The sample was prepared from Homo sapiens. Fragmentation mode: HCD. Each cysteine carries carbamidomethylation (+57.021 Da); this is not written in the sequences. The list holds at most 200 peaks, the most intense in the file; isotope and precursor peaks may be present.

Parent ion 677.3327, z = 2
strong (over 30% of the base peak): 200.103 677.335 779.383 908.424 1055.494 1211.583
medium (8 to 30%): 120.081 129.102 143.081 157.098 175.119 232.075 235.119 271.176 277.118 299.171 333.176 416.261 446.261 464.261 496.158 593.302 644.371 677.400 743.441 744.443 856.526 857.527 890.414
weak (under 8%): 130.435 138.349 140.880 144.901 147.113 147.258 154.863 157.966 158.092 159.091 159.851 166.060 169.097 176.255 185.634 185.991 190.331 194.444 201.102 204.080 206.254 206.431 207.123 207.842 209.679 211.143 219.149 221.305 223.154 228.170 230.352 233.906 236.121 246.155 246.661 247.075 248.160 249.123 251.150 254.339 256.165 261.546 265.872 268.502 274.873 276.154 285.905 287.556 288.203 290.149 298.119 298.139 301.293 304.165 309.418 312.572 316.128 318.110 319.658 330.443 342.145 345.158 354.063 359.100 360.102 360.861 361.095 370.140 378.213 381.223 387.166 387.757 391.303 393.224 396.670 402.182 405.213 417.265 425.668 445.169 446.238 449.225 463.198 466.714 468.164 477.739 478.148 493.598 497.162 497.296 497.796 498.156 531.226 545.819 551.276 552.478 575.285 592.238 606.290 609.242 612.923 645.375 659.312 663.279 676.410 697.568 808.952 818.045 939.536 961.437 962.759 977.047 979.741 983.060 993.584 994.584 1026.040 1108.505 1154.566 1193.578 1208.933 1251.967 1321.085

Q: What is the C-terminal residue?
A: Arginine (R).

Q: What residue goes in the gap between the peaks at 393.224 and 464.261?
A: The residue matching the gap of 71.037 is alanine (A), residue mass 71.037.

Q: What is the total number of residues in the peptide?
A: The peptide has 11 residues.

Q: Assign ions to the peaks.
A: 175.119 y1 +R | 246.155 y2 +A | 393.224 y3 +F | 464.261 y4 +A | 593.302 y5 +E | 779.383 y6 +W | 908.424 y7 +E | 1055.494 y8 +F | 1154.566 y9 +V | 1211.583 y10 +G | 606.290 y10^2 | 143.081 b1 +[Carbamyl]-V | 200.103 b2 +G | 299.171 b3 +V | 446.238 b4 +F | 575.285 b5 +E | 961.437 b8 +WEA | 1108.505 b9 +F | 158.092 y1-NH3 | 1193.578 y10-H2O | 271.176 a3 | 677.335 p^2 | 129.102 int(GV-CO) | 157.098 int(GV) | 249.123 int(FE-CO) | 277.118 int(FE) | 290.149 int(AFA) | 298.119 int(EW-H2O) | 304.165 int(GVF) | 316.128 int(EW) | 387.166 int(WEA) | 445.169 int(EWE) | 463.198 int(FEW) | 592.238 int(FEWE) | 120.081 immonium F | 159.091 immonium W

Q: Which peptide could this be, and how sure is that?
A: [Carbamyl]-VGVFEWEAFAR - 0.99

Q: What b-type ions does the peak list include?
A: b1, b2, b3, b4, b5, b8 and b9.

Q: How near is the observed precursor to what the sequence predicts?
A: Calculated m/z 677.3329 implies an error of -0.4 ppm.